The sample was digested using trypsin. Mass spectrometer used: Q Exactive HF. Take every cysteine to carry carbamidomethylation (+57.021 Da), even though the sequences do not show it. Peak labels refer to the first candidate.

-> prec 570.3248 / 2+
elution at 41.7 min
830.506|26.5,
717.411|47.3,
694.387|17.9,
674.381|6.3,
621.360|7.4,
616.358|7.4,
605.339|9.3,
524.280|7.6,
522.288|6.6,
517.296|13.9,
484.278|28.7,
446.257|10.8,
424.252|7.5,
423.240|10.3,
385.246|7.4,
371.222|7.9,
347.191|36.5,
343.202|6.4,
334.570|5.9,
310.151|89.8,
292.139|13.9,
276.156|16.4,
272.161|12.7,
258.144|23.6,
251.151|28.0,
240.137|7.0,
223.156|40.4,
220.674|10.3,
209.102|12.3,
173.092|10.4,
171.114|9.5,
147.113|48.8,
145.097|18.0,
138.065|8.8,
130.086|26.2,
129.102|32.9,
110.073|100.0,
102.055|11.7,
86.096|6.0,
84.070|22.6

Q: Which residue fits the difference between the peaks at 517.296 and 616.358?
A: Peak-to-peak difference 99.062; matches valine (V), residue mass 99.068.

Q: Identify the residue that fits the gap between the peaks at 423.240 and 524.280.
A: The residue matching the gap of 101.040 is threonine (T), residue mass 101.048.

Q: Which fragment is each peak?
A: 86.096 is Imm-L/I, 102.055 is Imm-E, 110.073 is Imm-H, 129.102 is y1-H2O, 130.086 is y1-NH3, 145.097 is a2, 147.113 is y1, 171.114 is internal-VA, 173.092 is b2, 209.102 is internal-AH, 223.156 is internal-HI-CO, 251.151 is internal-HI, 258.144 is y2-H2O, 272.161 is internal-TVA, 276.156 is y2, 292.139 is b3-H2O, 310.151 is b3, 347.191 is y3, 385.246 is internal-ITVA, 423.240 is b4, 446.257 is y4, 484.278 is y9++, 517.296 is y5, 524.280 is b5, 605.339 is b6-H2O, 616.358 is y6, 694.387 is b7, 717.411 is y7, 830.506 is y8

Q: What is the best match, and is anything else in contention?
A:
* TAHITVAVAEK (99%)

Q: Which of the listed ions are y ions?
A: y1, y2, y3, y4, y5, y6, y7, y8 and y9.